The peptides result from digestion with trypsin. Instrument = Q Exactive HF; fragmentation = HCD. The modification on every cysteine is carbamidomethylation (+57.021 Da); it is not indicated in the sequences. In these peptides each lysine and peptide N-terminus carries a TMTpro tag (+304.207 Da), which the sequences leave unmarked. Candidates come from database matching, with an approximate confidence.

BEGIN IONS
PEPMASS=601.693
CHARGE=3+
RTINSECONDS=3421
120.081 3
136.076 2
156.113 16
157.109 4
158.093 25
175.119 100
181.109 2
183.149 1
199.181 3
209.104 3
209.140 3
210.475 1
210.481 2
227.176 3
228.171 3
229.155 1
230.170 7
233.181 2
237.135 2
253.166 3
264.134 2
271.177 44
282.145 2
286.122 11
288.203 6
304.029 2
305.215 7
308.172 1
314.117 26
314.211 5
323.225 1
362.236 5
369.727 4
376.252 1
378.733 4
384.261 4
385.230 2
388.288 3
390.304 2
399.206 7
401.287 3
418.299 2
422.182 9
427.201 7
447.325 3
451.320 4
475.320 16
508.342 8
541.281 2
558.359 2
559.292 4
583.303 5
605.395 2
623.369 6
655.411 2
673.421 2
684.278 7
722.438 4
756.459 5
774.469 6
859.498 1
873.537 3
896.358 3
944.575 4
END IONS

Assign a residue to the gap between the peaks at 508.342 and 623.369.
The residue matching the gap of 115.027 is aspartate (D), residue mass 115.027.

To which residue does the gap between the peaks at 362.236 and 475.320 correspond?
gap=113.084; residue=leucine or isoleucine (L/I); residue mass=113.084

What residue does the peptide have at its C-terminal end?
Lysine [K].

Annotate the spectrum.
whole tag 305.215, b1 362.236, a2 447.325, y1 451.320, b2 475.320, y2 508.342, y3 623.369, b4-H2O 655.411, b4 673.421, y4 722.438, b5-H2O 756.459, b5 774.469, y5 859.498, b6 873.537, b7 944.575

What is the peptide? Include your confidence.
GLPTTVAHVDGK (confidence 99%)

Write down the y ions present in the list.
y1, y2, y3, y4 and y5.